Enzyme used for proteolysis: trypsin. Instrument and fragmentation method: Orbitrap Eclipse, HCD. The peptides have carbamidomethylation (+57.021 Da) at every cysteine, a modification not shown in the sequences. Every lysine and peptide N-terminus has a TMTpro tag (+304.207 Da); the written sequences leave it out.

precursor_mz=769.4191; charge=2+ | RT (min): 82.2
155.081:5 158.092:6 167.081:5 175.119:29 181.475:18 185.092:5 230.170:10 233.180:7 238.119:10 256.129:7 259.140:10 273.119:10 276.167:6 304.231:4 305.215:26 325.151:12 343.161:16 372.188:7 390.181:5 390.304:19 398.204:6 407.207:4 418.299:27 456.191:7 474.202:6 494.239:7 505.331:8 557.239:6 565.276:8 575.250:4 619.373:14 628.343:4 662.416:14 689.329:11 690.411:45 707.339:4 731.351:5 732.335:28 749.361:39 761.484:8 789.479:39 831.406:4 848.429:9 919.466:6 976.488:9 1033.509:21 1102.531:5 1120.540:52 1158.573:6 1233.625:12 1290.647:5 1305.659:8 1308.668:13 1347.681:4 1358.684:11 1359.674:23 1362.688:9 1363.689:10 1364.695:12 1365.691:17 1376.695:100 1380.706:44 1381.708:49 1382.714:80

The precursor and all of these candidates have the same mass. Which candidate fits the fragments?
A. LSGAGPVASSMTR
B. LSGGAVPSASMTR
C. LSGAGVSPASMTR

LSGGAVPSASMTR (B).

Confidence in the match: high
Fragment ions: 158.092 y1-NH3, 175.119 y1, 238.119 internal PSA-H2O, 256.129 internal PSA, 259.140 y2-NH3, 273.119 internal SGGA, 276.167 y2, 305.215 cleaved tag, 343.161 internal PSAS, 390.181 y3-NH3, 390.304 a1, 407.207 y3, 418.299 b1, 474.202 internal PSASM, 494.239 y4, 505.331 b2, 565.276 y5, 575.250 internal PSASMT, 619.373 b4, 662.416 a5, 690.411 b5, 731.351 y7-H2O, 732.335 y7-NH3, 749.361 y7, 761.484 a6, 789.479 b6, 831.406 y8-NH3, 848.429 y8, 919.466 y9, 976.488 y10, 1033.509 y11, 1102.531 y12-H2O, 1120.540 y12